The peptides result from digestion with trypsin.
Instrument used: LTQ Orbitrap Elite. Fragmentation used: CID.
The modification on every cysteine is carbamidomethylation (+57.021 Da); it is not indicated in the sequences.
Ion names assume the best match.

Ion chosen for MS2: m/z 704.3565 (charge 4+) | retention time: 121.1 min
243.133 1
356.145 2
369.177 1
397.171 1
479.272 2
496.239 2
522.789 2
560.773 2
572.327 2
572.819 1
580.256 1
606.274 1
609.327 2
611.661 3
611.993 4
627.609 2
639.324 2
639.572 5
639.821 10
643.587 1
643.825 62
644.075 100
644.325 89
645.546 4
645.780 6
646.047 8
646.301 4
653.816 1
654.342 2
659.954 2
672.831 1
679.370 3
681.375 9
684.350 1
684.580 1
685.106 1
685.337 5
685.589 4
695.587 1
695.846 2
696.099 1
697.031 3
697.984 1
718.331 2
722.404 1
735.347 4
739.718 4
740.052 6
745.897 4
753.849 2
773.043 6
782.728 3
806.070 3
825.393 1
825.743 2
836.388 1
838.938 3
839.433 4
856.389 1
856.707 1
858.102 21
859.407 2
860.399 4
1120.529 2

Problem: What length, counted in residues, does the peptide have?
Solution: Residue count: 24.

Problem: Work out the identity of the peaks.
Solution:
y9 2+ 479.272
y10 2+ +S 522.789
y11 2+ +V 572.327
y13 2+ +AF 681.375
y14 2+ +E 745.897
y15 2+ +W 838.938
y16 3+ +R 611.661
y17 3+ +Q 654.342
y18 3+ +Q 697.031
y19 3+ +Q 739.718
y20 3+ +E 782.728
y21 3+ +E 825.743
y22 3+ +P 858.102
y22 4+ 643.825
b2 +EL 243.133
b13 2+ 836.388
b5-H2O 580.256
b9-H2O 1120.529
b9-H2O 2+ 560.773
b10-H2O 2+ 653.816
b11-H2O 2+ 718.331
b12-H2O 2+ 753.849
y16 3+ isotope 611.993
y22 4+ isotope 644.075
y22 4+ 2nd isotope 644.325
y19 3+ isotope 740.052
y15 2+ isotope 839.433

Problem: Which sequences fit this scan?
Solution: ELPEEQQQRWEAFVSGPLAETNKK, 0.99